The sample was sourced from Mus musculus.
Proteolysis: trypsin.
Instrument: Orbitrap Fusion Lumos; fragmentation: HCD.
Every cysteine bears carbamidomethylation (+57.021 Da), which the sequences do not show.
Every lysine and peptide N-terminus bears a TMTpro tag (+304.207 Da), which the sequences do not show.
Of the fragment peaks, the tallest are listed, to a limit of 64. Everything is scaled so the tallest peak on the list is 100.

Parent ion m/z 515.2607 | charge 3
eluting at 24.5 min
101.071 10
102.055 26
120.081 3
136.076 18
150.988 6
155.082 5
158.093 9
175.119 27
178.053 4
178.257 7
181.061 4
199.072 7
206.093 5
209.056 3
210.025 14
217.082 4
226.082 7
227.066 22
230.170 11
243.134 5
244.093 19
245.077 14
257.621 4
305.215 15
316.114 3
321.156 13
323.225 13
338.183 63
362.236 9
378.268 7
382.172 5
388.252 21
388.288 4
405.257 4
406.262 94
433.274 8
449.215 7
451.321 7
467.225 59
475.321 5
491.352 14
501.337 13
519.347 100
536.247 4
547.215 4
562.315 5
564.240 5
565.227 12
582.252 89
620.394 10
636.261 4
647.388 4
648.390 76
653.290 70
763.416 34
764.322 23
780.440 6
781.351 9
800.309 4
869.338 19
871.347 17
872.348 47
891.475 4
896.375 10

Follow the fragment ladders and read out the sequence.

The precursor has m/z 515.2607 and charge 3+, which gives a neutral mass of 1542.760 Da.

The y ions, taken from the C-terminus, build up from water plus a proton (19.018):
y1 175.119: +156.101 = R
y2 338.183: +163.064 = Y
y3 467.225: +129.042 = E
y4 582.252: +115.027 = a mass that would fit D
y5 653.290: +71.038 = A
y6 781.351: +128.061 = Q
y7 896.375: +115.024 = D
Last y ion to whole peptide (MH+): 647.39 = a gap that this step does not resolve

Start at 1.007 (a proton) and follow the b series from the N-terminus:
b1 406.262: +405.255 = T with the terminal +304.21
b2 519.347: +113.085 = L/I
b3 648.390: +129.043 = E
b4 763.416: +115.026 = D
b5 891.475: +128.059 = Q

That gives TLEDQA<gap 115.027>EYR; these steps do not settle the rest. L is written for L/I.

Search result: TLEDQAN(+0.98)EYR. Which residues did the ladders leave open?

Gap 115.027 -> N(+0.98) (115.027)
The whole peptide comes to 1542.749 Da, against 1542.760 measured.

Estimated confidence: probable
Labelled peaks: 175.12 [y_1], 338.18 [y_2], 467.23 [y_3], 582.25 [y_4], 653.29 [y_5], 781.35 [y_6], 896.38 [y_7], 406.26 [b_1], 519.35 [b_2], 648.39 [b_3], 763.42 [b_4], 891.48 [b_5], 158.09 [y_1-NH3], 321.16 [y_2-NH3], 449.22 [y_3-H2O], 564.24 [y_4-H2O], 565.23 [y_4-NH3], 636.26 [y_5-NH3], 764.32 [y_6-NH3], 382.17 [y_6-H2O^2+], 501.34 [b_2-H2O], 378.27 [a_1], 491.35 [a_2], 620.39 [a_3], 217.08 [int(ED-CO)], 227.07 [int(ED-H2O)], 243.13 [int(LE)], 244.09 [int(DQ)], 245.08 [int(ED)], 316.11 [int(AN(+0.98)E)], 101.07 [immonium Q], 102.06 [immonium E], 136.08 [immonium Y], 305.22 [intact tag]